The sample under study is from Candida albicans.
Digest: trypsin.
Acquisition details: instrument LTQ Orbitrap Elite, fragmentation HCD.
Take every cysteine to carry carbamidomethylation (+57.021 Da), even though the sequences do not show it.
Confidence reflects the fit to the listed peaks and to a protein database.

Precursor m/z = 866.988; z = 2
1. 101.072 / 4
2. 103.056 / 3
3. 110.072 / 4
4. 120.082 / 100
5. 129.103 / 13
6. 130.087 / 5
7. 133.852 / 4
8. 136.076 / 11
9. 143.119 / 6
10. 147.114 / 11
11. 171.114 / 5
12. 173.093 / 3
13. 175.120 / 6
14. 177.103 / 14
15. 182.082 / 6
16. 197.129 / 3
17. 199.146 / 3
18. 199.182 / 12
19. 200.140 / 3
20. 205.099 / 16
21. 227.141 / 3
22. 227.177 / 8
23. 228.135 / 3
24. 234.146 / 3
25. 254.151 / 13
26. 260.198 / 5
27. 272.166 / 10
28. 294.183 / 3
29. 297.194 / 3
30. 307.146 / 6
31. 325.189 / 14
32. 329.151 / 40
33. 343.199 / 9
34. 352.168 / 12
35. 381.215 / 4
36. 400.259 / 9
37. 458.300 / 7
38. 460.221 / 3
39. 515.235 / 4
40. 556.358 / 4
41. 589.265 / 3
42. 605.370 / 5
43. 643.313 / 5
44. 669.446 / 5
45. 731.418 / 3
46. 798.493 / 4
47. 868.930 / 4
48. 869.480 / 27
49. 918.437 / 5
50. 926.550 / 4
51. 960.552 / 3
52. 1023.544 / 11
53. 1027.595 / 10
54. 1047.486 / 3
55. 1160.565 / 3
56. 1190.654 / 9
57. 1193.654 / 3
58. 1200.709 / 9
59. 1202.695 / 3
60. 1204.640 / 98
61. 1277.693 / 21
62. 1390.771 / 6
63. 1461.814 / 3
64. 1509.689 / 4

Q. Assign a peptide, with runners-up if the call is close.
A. GLTALSYTQELRPGVK [99%]

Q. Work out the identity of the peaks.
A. Imm-Q 101.072, y1-18 129.103, y1-17 130.087, Imm-Y 136.076, a2 143.119, y1 147.114, b2 171.114, b3-18 254.151, b3 272.166, b4-18 325.189, b4 343.199, y4 400.259, y5 556.358, y6 669.446, y13^2 731.418, y7 798.493, y8 926.550, y9 1027.595, y10 1190.654, y11 1277.693, y12 1390.771, y13 1461.814